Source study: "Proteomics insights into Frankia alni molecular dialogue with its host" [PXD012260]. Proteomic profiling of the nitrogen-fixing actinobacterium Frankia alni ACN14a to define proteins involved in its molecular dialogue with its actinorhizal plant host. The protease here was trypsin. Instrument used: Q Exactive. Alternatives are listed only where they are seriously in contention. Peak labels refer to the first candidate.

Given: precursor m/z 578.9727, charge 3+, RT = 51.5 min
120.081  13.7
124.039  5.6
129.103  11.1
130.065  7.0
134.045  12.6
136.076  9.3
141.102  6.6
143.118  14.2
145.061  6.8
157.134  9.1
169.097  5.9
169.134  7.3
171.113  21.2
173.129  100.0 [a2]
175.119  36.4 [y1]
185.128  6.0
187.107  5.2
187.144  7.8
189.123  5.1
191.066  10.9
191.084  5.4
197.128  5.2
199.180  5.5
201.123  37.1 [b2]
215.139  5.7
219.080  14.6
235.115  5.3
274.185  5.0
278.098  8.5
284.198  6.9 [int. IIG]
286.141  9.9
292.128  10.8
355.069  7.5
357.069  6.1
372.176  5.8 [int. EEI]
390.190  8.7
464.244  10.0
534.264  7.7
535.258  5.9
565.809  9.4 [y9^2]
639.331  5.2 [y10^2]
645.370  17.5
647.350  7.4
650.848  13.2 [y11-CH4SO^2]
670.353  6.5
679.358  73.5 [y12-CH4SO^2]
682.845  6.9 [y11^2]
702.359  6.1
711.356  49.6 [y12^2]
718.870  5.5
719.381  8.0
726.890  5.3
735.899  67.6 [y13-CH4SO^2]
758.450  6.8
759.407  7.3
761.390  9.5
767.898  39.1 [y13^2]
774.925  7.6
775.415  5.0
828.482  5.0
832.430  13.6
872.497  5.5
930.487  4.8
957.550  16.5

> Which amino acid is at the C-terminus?
Arginine, i.e. R.

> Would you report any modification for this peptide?
Yes. What should be reported: oxidation on M6.

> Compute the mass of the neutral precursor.
1733.896 Da; that is (m/z − 1.00728) times 3.

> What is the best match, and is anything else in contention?
SIIGSM[Oxidation]TVEEIIRDR
Estimated probability: 0.99
Other possibilities: none in contention

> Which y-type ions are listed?
y1, y9, y10, y11, y12 and y13.

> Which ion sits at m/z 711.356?
The peak at m/z 711.356 is assigned to y12^2, which represents the last 12 residues (GSMTVEEIIRDR), charge 2+.

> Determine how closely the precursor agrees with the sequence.
Calculation gives m/z 578.9733, hence an error of -1.1 ppm.

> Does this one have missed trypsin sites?
No cut occurred after R13, so the count is 1.